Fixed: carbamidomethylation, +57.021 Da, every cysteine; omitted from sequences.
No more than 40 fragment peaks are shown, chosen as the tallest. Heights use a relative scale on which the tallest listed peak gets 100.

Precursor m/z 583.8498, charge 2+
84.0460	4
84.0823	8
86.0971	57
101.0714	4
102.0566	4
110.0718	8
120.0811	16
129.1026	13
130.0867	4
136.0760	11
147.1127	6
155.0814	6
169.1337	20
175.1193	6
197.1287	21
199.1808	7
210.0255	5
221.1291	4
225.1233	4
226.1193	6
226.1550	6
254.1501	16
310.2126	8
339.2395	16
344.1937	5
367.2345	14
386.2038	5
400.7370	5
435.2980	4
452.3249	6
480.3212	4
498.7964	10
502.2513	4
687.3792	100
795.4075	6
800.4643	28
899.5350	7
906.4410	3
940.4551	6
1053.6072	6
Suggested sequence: IGPVLPSNLTR
Conf.: high, 99%
Competing matches: none
Mods: none
Error: +2.7 ppm
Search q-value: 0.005
Measured neutral mass: 1165.685 Da
Peptide ends: one end was not made by the enzyme
Order not shown by the fragments: P6-T10
Peak labels:
86.0971  L/I immonium
155.0814  internal GP
169.1337  internal PV-CO
175.1193  y1
197.1287  internal PV
254.1501  internal GPV
310.2126  internal PVL
339.2395  a4
344.1937  y6^2
367.2345  b4
400.7370  y7^2
452.3249  a5
480.3212  b5
498.7964  y9^2
687.3792  y6
800.4643  y7
899.5350  y8
1053.6072  y10

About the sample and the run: The sample under study is from Drosophila melanogaster. The sample: material: third instar larvae; genotype: mef2-Gal4 > UAS-Nep4A::roGFP (muscle overexpression of GFP-tagged Nep4); treatment: bait: Nep4A::roGFP; extract: anti-GFP pull-down, on-bead tryptic digest. The digestion used trypsin. Run on Q Exactive.